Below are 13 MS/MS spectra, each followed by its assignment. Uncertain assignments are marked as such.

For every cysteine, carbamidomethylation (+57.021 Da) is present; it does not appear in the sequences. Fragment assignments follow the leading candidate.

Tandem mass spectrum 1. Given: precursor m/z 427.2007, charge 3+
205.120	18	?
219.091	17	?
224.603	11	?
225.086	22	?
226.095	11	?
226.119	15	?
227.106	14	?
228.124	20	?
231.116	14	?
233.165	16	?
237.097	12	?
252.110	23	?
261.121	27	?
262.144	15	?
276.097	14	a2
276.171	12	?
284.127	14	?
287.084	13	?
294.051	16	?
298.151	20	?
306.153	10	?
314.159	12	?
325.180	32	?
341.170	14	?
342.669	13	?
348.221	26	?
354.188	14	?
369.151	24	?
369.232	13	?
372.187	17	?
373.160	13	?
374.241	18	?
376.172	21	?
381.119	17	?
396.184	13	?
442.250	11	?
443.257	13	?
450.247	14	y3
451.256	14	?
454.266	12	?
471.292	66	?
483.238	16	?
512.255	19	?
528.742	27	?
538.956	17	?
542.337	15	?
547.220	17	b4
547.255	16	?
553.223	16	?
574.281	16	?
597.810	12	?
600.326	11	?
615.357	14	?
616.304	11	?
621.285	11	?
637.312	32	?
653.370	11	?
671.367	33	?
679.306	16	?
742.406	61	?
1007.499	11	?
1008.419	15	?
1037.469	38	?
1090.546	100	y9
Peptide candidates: {"[+42.0106]-M[+15.9949]NRSPGEFQR": "75%", "[+42.0106]-MNRSP[+15.9949]GEFQR": "5%", "none of these": "20%"}

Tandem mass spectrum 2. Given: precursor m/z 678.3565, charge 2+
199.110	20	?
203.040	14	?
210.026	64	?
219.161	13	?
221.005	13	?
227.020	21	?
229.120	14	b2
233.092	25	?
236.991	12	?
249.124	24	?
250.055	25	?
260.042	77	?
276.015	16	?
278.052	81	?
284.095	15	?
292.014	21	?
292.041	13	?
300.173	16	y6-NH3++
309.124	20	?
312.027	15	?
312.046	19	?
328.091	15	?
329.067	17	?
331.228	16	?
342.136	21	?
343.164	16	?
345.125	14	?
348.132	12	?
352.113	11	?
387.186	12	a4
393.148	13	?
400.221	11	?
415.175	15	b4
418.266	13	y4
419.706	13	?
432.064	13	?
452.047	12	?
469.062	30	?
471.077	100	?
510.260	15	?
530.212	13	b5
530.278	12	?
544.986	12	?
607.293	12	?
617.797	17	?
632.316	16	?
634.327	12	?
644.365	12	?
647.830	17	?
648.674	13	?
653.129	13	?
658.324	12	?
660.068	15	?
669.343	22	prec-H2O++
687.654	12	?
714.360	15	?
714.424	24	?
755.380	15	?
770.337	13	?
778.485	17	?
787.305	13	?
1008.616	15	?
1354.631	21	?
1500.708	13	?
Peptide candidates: {"DIEGDLPPTALSK": "90%"}
PTMs: none | Order not fixed by the main ion series: D1-I2, E3-G4, L6-T9, A10-K13

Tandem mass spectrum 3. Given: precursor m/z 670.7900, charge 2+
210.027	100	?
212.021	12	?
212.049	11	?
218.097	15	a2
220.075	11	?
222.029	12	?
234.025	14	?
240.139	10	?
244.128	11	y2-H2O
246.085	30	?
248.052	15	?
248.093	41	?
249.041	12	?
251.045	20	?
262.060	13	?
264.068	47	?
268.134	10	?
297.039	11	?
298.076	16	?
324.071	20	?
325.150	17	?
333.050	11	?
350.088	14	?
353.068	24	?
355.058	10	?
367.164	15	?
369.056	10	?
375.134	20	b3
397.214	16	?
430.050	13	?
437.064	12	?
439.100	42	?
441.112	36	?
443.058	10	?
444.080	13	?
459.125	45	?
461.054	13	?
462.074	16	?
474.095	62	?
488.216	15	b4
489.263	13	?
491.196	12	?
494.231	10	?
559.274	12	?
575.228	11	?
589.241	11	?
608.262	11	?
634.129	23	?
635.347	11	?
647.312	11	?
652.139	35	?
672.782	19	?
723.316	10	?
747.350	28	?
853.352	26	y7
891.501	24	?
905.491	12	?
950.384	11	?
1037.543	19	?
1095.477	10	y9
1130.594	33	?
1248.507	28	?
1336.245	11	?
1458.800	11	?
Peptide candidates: {"NMEIMNTMNDK": "90%"}
PTMs: none | Order not fixed by the main ion series: N1-M2, M5-K11

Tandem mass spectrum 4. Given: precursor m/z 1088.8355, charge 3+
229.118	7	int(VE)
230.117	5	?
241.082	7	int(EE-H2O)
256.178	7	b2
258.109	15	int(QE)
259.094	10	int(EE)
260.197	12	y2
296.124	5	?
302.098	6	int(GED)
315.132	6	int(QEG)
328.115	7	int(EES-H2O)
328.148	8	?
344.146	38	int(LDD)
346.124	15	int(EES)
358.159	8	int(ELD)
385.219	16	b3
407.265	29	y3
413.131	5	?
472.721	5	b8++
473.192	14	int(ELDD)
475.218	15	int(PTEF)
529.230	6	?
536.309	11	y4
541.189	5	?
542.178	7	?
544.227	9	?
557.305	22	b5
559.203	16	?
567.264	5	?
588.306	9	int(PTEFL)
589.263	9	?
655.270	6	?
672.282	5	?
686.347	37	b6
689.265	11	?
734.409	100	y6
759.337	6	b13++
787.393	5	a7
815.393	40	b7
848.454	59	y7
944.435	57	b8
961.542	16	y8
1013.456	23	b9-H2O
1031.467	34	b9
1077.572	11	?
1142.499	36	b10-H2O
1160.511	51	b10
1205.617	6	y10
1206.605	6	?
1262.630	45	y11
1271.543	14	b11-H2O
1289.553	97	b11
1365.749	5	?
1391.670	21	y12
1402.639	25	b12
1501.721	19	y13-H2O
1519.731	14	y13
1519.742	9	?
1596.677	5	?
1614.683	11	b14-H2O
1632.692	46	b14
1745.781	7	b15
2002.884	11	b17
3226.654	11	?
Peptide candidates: {"RVEATEEESEELDDIQEGEDINPTEFLK": "99%"}
PTMs: none | Order not fixed by the main ion series: R1-V2, A4-T5, E19-D20, P23-T24, L27-K28

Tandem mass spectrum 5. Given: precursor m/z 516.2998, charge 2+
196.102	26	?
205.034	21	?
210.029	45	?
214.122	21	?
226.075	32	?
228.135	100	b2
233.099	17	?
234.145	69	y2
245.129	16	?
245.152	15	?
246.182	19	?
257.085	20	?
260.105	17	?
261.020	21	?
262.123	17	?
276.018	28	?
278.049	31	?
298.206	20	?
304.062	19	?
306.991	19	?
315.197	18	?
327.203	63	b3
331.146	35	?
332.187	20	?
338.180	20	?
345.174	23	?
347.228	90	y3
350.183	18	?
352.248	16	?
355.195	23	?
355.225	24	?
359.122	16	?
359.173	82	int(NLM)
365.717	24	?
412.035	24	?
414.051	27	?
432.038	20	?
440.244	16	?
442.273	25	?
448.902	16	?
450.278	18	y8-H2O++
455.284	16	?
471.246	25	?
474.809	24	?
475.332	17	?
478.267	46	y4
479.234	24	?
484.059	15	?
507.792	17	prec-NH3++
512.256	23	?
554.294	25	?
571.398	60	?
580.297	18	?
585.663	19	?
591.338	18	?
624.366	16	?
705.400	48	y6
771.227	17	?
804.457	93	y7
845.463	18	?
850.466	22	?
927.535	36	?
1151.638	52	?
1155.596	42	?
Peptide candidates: {"NIVNLMISK": "95%"}
PTMs: none | Order not fixed by the main ion series: N1-I2, N4-L5, S8-K9

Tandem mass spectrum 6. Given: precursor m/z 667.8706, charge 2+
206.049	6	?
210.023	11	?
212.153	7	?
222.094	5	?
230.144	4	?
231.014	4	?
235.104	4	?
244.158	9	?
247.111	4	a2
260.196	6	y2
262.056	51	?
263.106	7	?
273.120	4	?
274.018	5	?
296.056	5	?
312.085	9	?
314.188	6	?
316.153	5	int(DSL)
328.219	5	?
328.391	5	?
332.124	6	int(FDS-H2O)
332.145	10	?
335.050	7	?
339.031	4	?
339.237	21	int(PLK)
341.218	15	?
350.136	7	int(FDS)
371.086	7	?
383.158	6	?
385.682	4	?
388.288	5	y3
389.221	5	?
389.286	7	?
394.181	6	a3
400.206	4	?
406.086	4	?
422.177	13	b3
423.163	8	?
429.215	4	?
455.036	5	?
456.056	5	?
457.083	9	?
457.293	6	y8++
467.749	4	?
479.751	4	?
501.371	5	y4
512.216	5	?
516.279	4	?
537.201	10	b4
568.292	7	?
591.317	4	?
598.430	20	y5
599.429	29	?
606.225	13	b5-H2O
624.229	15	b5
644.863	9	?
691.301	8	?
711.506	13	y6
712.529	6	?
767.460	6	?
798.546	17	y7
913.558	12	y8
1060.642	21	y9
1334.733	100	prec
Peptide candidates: {"[-17.0265]-QYFDSLPLKLK": "99%"}
PTMs: cyclisation to pyroglutamate on the N-terminus | Order not fixed by the main ion series: Q1-Y2, L10-K11

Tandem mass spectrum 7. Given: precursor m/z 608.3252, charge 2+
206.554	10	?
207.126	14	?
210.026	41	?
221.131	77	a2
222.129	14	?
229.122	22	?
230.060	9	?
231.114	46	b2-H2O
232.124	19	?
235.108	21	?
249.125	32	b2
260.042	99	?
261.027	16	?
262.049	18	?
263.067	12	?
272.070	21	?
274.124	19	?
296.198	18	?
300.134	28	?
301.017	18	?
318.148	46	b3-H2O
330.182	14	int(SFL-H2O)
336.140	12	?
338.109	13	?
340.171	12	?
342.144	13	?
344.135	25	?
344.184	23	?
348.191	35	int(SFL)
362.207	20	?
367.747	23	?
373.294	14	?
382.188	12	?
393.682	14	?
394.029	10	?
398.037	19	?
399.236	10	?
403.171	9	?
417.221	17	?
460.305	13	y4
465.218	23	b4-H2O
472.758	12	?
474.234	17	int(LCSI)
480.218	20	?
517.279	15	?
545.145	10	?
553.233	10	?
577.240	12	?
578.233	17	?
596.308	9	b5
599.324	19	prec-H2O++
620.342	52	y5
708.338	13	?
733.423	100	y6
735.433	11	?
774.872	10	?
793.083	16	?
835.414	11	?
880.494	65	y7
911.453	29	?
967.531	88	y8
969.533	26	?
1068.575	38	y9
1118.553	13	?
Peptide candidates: {"FTSFLCSILK": "99%"}
PTMs: only the fixed ones | Order not fixed by the main ion series: S7-K10

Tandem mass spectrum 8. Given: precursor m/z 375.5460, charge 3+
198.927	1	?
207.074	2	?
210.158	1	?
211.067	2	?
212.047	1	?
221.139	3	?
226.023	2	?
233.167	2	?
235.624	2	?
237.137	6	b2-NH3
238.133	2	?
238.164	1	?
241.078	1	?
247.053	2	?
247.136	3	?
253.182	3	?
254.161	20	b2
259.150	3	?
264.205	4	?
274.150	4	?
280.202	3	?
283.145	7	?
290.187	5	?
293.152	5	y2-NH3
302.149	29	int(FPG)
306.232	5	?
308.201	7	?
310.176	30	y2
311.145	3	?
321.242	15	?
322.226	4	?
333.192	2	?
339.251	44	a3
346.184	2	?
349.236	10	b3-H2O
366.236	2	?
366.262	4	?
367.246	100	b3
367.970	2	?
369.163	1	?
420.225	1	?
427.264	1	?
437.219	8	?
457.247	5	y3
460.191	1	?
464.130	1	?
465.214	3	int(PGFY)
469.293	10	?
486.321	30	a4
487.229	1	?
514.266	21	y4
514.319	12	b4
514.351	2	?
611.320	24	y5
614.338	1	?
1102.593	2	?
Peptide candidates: {"RPLFPGFYK": "99%"}
PTMs: none | Order not fixed by the main ion series: R1-P2, Y8-K9

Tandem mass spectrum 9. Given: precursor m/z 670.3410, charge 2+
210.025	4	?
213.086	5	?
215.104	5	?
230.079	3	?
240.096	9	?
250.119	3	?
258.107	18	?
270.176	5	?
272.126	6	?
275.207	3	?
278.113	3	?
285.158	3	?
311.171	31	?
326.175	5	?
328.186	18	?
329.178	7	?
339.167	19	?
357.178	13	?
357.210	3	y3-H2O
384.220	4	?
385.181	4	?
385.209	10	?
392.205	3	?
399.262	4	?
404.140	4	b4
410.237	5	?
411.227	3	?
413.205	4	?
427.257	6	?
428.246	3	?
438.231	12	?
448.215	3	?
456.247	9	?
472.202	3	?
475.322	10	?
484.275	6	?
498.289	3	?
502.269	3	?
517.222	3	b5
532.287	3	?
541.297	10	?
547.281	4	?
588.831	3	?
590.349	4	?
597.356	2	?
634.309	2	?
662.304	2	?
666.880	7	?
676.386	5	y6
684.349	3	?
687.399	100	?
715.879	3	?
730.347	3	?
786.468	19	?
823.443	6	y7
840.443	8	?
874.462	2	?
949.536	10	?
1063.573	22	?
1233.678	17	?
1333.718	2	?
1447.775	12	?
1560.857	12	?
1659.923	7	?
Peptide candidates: {"SSDNLFTLSDLK": "90%"}
PTMs: none | Order not fixed by the main ion series: S1-N4, T7-K12

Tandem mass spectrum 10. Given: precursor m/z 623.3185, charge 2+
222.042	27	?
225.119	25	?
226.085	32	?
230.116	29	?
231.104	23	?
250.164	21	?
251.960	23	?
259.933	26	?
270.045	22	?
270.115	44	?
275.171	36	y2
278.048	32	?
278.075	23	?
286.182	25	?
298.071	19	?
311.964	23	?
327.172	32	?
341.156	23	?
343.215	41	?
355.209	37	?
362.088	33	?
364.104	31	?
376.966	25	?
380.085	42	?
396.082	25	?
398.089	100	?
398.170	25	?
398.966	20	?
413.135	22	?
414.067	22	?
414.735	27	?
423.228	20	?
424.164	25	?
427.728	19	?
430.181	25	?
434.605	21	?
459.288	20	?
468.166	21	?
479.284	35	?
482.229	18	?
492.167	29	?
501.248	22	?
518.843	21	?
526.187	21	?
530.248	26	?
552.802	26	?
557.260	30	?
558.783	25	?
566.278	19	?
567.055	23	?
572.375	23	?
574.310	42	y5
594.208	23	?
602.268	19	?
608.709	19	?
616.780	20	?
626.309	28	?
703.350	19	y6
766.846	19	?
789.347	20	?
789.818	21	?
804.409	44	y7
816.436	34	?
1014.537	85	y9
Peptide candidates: {"SSGPITEAEVQK": "90%"}
PTMs: none | Order not fixed by the main ion series: S1-G3, P4-I5, A8-V10, Q11-K12

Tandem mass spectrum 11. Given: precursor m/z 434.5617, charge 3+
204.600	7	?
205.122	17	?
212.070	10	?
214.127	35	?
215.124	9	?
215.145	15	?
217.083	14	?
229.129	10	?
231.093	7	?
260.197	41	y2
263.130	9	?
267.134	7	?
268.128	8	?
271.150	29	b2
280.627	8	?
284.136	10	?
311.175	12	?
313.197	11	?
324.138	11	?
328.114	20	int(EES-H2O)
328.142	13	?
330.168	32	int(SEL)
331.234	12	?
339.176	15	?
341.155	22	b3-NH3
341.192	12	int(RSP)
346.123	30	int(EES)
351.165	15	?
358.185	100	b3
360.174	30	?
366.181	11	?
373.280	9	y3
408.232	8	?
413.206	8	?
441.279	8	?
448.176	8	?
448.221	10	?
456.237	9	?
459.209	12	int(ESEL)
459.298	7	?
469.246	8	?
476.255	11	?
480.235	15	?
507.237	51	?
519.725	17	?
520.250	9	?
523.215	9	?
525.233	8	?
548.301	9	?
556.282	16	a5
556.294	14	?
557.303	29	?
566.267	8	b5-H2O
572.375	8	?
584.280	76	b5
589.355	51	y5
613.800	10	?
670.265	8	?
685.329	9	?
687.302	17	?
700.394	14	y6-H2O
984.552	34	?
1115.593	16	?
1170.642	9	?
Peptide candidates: {"NRSPEESELLK": "99%"}
PTMs: none | Order not fixed by the main ion series: N1-R2, P4-E5, S7-E8, L10-K11

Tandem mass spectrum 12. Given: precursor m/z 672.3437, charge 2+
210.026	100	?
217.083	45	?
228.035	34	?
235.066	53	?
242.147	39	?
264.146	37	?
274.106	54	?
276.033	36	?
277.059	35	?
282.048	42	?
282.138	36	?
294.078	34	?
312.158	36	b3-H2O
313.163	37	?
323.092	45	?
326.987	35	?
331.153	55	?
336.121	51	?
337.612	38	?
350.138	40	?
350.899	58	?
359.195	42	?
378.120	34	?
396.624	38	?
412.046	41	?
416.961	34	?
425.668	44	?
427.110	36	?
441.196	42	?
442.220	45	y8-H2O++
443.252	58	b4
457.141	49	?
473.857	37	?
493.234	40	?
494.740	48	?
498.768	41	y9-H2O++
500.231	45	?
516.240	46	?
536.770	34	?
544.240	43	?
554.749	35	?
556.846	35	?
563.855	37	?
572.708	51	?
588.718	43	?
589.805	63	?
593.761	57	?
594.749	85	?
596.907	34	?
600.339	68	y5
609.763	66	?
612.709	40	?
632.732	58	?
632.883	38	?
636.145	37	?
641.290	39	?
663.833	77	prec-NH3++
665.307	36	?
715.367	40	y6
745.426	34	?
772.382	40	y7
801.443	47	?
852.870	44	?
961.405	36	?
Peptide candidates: {"LSELEGDEPKAR": "90%"}
PTMs: none | Order not fixed by the main ion series: L1-L4, E8-R12

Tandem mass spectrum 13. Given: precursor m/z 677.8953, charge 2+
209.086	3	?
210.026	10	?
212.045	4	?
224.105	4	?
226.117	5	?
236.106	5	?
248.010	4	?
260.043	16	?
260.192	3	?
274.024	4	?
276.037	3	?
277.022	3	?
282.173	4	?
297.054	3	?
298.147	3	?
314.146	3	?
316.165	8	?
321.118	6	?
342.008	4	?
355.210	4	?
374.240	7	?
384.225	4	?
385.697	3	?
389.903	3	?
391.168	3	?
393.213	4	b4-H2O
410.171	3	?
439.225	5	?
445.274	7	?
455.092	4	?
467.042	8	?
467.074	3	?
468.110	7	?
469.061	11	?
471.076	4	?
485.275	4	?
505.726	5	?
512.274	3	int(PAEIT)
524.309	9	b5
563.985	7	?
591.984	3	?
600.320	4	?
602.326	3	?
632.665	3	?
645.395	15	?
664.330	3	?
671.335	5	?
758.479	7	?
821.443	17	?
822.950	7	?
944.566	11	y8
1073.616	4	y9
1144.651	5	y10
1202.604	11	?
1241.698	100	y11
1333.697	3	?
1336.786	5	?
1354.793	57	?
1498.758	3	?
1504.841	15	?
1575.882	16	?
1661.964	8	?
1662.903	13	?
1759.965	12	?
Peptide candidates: {"LPAEITEVELLK": "99%"}
PTMs: none | Order not fixed by the main ion series: T6-K12

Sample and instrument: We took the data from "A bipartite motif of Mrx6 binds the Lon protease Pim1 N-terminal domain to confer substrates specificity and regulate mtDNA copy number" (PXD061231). The sample is from Saccharomyces cerevisiae. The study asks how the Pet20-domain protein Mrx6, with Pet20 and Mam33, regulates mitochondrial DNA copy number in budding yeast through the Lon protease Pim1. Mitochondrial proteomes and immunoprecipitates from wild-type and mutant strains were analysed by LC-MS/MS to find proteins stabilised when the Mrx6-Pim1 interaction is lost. Protease for the digest: trypsin. MS instrument: impact II. Peaks come from MaxQuant's processed lists, in which most multiply charged fragments are given as 1+.